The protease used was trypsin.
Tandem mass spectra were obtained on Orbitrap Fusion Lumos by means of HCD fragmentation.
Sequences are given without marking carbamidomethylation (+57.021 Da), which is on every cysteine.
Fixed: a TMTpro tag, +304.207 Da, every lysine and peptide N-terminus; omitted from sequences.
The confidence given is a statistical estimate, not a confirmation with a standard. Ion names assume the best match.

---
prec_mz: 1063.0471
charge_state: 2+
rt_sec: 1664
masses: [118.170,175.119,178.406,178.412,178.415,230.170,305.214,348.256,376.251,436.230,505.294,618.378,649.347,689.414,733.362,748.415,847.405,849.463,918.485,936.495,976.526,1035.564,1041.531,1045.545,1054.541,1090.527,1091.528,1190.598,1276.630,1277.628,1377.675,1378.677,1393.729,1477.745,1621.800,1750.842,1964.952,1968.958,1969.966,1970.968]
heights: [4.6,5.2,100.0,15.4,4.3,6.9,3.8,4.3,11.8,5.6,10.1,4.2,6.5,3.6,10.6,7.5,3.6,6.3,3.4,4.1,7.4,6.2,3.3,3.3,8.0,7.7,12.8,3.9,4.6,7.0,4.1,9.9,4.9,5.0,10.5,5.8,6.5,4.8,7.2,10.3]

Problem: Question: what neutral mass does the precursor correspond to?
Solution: 2124.080 Da, from (m/z − 1.00728) × 2.

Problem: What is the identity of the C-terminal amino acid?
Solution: Arginine, symbol R.

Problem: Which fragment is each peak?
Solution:
y1	175.119
y3	436.230
y6	733.362
y7	847.405
y10	1090.527
y12	1276.630
y13	1377.675
b1	376.251
b2	505.294
b4	649.347
b5	748.415
b6	849.463
b7	936.495
b8	1035.564
b7-H2O	918.485
a1	348.256
parent-NH3++	1054.541
intact tag	305.214
y12 M+1	1277.628

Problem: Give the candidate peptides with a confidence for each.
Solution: AEGSVTSVGSVNPAENFR
Match confidence: almost certain

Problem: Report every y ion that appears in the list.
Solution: y1, y3, y6, y7, y10, y12 and y13.

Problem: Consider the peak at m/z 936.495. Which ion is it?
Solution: m/z 936.495 is b7: the first 7 residues (AEGSVTS), charge 1+.

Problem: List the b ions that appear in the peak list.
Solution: b1, b2, b4, b5, b6, b7 and b8.

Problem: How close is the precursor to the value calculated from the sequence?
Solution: theoretical_mz=1063.0459; error=+1.2 ppm.